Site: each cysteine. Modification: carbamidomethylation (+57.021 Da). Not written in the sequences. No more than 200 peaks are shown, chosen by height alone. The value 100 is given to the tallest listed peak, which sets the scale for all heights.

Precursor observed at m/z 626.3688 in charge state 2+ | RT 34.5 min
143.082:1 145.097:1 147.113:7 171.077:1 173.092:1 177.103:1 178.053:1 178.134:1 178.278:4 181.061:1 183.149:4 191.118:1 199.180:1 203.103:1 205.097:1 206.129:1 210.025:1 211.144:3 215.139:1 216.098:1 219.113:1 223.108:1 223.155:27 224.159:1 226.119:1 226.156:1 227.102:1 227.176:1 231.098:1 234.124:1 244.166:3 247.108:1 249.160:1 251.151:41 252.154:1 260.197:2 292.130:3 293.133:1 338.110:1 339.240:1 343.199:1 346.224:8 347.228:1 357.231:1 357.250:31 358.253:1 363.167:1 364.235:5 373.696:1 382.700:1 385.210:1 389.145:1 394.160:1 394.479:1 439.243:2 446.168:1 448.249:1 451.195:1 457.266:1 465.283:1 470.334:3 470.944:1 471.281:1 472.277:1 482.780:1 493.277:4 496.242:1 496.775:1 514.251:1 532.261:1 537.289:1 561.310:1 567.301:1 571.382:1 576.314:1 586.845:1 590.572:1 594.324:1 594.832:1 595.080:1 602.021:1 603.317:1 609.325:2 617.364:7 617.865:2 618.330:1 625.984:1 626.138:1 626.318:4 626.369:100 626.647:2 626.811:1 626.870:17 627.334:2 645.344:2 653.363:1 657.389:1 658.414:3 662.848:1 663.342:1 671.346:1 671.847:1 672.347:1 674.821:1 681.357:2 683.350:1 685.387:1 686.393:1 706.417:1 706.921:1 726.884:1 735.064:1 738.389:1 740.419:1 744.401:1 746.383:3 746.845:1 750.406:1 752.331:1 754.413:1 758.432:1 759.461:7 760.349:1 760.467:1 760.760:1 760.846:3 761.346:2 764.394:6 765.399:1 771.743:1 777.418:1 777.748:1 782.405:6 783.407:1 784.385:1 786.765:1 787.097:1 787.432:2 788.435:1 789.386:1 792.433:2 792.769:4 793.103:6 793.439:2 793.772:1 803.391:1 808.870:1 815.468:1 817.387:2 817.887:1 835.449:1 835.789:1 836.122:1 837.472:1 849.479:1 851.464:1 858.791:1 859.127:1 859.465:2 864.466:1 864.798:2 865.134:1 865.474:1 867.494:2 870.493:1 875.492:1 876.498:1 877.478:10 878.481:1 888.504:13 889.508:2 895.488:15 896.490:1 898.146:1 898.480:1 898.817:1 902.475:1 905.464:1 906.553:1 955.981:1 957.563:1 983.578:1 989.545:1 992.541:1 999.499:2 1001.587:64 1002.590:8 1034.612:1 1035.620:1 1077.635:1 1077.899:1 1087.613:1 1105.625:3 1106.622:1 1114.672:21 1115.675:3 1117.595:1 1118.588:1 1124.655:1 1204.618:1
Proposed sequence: HLLETSTLPIK
Assignment confidence: 0.99
Monoisotopic mass: 1250.7234 Da; Intensity explained: 78%; Backbone bonds with an ion: 10 of 10; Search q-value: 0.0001; Protein match: Aftiphilin (AFTPH, Q6ULP2); Species: Homo sapiens; Neutral mass: 1250.723 Da; Order not shown by the fragments: none
Peak assignments: 147.113 y1; 183.149 int(LP-CO); 199.180 int(LL-CO); 203.103 int(ET-CO); 211.144 int(LP); 215.139 int(TL); 223.155 a2; 224.159 a2 iso1; 227.176 int(LL); 231.098 int(ET); 251.151 b2; 252.154 b2 iso1; 260.197 y2; 339.240 y3-H2O; 346.224 b3-H2O; 347.228 b3-H2O iso1; 357.250 y3; 358.253 y3 iso1; 364.235 b3; 382.700 b7-H2O++; 439.243 b8-H2O++; 448.249 b8++; 457.266 int(LLET); 465.283 a4; 470.334 y4; 493.277 b4; 496.775 b9++; 571.382 y5; 576.314 b5-H2O; 594.324 b5; 617.364 p-H2O++; 617.865 p-H2O++ iso1; 626.369 p++; 626.870 p++ iso1; 653.363 a6; 658.414 y6; 663.342 b6-H2O; 681.357 b6; 754.413 a7; 759.461 y7; 760.467 y7 iso1; 764.394 b7-H2O; 765.399 b7-H2O iso1; 782.405 b7; 783.407 b7 iso1; 867.494 a8; 870.493 y8-H2O; 877.478 b8-H2O; 878.481 b8-H2O iso1; 888.504 y8; 889.508 y8 iso1; 895.488 b8; 896.490 b8 iso1; 983.578 y9-H2O; 992.541 b9; 1001.587 y9; 1002.590 y9 iso1; 1077.635 a10; 1087.613 b10-H2O; 1105.625 b10; 1106.622 b10 iso1; 1114.672 y10; 1115.675 y10 iso1

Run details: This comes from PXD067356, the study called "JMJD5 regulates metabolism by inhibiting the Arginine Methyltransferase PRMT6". Species listed for the study: Homo sapiens and Mus musculus. The study asks how the dioxygenase JMJD5 acts on its targets and identifies arginine hydroxylation of ISY1, which then inhibits PRMT6. These runs analyse ISY1 in the presence of wild-type or catalytically dead JMJD5, in triplicate, presumably to detect the JMJD5-dependent hydroxylation. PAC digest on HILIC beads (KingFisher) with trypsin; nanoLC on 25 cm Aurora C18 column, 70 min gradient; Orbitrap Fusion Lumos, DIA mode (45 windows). Sample details: genotype: JMJD5 wild type. The protease here was trypsin. Note that the data were acquired on Orbitrap Fusion Lumos with HCD fragmentation.